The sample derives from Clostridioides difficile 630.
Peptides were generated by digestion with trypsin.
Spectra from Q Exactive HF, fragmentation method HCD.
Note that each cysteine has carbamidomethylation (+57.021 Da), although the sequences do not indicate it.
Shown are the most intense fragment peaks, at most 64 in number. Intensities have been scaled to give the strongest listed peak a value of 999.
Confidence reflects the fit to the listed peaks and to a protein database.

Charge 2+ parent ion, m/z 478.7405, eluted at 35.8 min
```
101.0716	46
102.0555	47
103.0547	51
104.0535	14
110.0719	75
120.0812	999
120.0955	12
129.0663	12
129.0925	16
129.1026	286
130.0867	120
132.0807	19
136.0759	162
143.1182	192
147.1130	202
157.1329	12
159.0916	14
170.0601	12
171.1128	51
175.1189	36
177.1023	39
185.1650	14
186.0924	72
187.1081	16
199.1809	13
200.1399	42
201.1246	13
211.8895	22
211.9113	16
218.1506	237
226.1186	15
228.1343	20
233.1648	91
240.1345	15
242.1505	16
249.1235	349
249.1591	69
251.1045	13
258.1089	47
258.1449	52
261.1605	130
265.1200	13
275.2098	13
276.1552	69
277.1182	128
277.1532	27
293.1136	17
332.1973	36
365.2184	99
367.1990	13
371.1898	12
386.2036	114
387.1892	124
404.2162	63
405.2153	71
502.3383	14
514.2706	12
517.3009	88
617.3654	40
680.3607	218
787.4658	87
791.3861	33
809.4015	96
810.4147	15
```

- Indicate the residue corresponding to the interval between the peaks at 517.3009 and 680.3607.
  The spacing comes out at 163.0598. That corresponds to tyrosine (Y), residue mass 163.0633.

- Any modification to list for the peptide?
  No modifications to list.

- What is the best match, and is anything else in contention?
  1. FEYIQEK (prob. 0.99)

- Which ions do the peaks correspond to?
  147.1130 (y1+); 276.1552 (y2+); 404.2162 (y3+); 517.3009 (y4+); 680.3607 (y5+); 809.4015 (y6+); 277.1182 (b2+); 129.1026 (y1-H2O+); 130.0867 (y1-NH3+); 258.1449 (y2-H2O+); 386.2036 (y3-H2O+); 387.1892 (y3-NH3+); 791.3861 (y6-H2O+); 249.1235 (a2+); 242.1505 (int(IQ)); 249.1591 (int(YI-CO)); 258.1089 (int(QE)); 265.1200 (int(EY-CO)); 277.1532 (int(YI)); 293.1136 (int(EY)); 371.1898 (int(IQE)); 405.2153 (int(YIQ)); 101.0716 (Imm-Q); 102.0555 (Imm-E); 120.0812 (Imm-F); 136.0759 (Imm-Y)
Probably co-isolated: GLGLDINKK, charge 2, m/z 479.29; its peaks: 171.1128 (b2+); 228.1343 (b3+); 275.2098 (y2+); 502.3383 (y4+); 617.3654 (y5+); 787.4658 (y7+)